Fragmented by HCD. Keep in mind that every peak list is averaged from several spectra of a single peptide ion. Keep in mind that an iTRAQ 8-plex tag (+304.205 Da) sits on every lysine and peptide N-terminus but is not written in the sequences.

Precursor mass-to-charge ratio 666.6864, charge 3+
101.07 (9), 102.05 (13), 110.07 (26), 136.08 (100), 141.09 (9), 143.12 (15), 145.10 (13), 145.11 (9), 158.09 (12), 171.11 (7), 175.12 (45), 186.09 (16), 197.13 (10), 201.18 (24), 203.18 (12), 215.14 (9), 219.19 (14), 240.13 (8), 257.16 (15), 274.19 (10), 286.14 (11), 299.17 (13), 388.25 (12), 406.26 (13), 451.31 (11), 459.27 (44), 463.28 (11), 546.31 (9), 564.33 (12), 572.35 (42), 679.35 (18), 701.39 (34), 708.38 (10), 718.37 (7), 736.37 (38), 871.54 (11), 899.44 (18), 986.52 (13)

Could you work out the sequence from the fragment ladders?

The precursor sits at m/z 666.6864 with charge 3+, so the neutral mass is 1997.037 Da.

For the y series, read from the C-terminus and start from water plus a proton (19.018):
y1 175.12: +156.10 = R
y2 274.19: +99.07 = V
y4 459.27: +185.08 = possibly A + N, or G + Q
y5 572.35: +113.08 = L/I
y6 701.39: +129.04 = E
y 986.52: +285.13 = possibly E + R, or V + W
What remains between the final y ion and the whole peptide (MH+)? 1011.52 = residues not identified by this step

Reading from the N-terminal end, the b series starts at a proton (1.007):
b1 406.26: +405.25 = T with the terminal +304.21
b2 463.28: +57.02 = G
b3 564.33: +101.05 = T
b4 679.35: +115.02 = perhaps D
b5 736.37: +57.02 = G
b6 899.44: +163.07 = Y

b 899.44 plus y 986.52 differs from the neutral mass plus two protons by 113.09 = L/I

Reading, N- to C-terminus: TGT[115.02]GYL[285.13]EL[185.08]VR (unresolved stretches are given as masses). Any L could be I.

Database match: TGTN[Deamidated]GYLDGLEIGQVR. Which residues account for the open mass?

115.02 Da is N[Deamidated], whose residues add up to 115.027.
285.13 Da is DGL, whose residues add up to 285.132.
185.08 Da is GQ, whose residues add up to 185.080.
Its calculated mass is 1997.037 Da, and the precursor gives 1997.037.

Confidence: 99%
Peak annotations: immonium Q 101.07, immonium E 102.05, immonium Y 136.08, internal-GL-CO 143.12, y1-NH3 158.09, internal-GL 171.11, y1 175.12, internal-GQ 186.09, y2-NH3 257.16, y2 274.19, internal-LDG 286.14, internal-IGQ 299.17, b1 406.26, y4 459.27, b2 463.28, b3-H2O 546.31, b3 564.33, y5 572.35, b4 679.35, y6 701.39, a5 708.38, b5-H2O 718.37, b5 736.37, b6 899.44, y9 986.52